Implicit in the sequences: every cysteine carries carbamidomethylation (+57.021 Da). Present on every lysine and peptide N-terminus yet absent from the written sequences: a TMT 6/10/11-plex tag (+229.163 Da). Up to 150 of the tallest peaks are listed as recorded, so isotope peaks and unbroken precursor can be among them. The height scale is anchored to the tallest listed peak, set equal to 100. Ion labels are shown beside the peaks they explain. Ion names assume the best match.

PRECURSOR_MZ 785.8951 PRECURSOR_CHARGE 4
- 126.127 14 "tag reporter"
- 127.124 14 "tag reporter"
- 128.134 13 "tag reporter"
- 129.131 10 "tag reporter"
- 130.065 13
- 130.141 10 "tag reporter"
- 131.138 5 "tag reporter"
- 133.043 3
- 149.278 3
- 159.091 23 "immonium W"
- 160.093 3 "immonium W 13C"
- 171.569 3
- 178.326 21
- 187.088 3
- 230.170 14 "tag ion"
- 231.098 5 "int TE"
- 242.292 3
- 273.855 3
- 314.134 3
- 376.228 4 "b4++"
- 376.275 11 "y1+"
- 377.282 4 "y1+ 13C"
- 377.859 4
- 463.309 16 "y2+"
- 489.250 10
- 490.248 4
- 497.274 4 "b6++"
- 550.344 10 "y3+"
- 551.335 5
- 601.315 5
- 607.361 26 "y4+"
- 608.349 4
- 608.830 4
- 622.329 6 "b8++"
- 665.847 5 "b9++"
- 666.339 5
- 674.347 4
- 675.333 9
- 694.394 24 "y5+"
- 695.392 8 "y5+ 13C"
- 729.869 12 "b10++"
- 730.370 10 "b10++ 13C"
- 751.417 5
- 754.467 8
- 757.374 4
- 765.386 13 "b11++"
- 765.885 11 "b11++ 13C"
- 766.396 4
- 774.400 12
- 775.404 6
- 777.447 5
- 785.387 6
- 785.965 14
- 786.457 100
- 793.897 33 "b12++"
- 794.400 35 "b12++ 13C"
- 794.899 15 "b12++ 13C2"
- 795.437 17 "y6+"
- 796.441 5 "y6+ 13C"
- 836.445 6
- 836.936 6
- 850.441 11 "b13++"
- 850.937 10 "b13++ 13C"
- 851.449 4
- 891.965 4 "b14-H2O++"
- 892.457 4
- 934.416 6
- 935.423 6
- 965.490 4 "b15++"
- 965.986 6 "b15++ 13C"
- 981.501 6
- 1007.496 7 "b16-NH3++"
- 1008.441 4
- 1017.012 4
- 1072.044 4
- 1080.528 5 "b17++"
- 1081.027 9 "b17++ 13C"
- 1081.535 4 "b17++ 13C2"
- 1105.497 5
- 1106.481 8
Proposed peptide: RVEHNQSYSQAGITETEWTSGSSK
Estimated confidence: near certain
Elemental formula: C128[13C]8H212N36[15N]2O47
Theoretical neutral mass: 3139.5576 Da
Share of listed intensity explained: 56%
Backbone bonds with an ion: 16 of 23

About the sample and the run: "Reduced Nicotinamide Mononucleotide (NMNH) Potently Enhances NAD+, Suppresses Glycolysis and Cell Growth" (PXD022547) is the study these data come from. In terms of species, the sample is from Homo sapiens. Sample conditions: material: cultured cells. Protease used: trypsin. Acquisition details: instrument Orbitrap Fusion Lumos, fragmentation HCD.